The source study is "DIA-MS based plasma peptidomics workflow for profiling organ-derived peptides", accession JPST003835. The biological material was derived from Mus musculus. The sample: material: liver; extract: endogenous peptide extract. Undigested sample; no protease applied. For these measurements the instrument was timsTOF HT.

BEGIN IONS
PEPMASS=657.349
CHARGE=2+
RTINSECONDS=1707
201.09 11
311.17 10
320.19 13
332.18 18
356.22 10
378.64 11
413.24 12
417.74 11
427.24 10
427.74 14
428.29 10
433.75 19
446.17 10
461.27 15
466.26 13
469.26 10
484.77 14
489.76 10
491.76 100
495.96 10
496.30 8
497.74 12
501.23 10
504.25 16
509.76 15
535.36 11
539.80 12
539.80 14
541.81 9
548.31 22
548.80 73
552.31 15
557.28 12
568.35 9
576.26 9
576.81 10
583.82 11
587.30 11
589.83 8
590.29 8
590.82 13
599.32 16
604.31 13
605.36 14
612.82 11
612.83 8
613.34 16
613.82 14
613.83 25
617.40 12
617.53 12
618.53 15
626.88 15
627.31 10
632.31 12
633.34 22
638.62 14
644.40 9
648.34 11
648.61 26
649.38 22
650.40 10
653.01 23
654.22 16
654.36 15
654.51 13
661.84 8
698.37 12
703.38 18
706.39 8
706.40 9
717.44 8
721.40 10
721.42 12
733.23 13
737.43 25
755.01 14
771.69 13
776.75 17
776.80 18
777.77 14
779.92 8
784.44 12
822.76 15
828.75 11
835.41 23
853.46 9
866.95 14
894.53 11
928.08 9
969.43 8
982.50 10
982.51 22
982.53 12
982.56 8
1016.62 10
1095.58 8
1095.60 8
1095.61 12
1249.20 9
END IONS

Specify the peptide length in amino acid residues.
Length: 13 residues.

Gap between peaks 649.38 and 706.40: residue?
The gap amounts to 57.02; the matching residue is glycine (G) at residue mass 57.02.

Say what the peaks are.
332.18 y3
835.41 y8
649.38 b7
706.40 b8
853.46 b9
427.24 b9++
982.51 b10
491.76 b10++
1095.60 b11
548.31 b11++
612.82 b12++
590.29 y5-H2O
461.27 b5-H2O
539.80 b11-NH3++
604.31 b12-NH3++
648.34 prec-H2O++

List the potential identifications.
1. GGHKVGLGFELEA (confident)

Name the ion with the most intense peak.
The ion at m/z 491.76 is b10++, corresponding to the first 10 residues (GGHKVGLGFE), charge 2+.

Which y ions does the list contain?
y3 and y8.

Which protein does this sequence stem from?
Non-selective voltage-gated ion channel VDAC3 (Vdac3, Q60931), residues 271 to 283.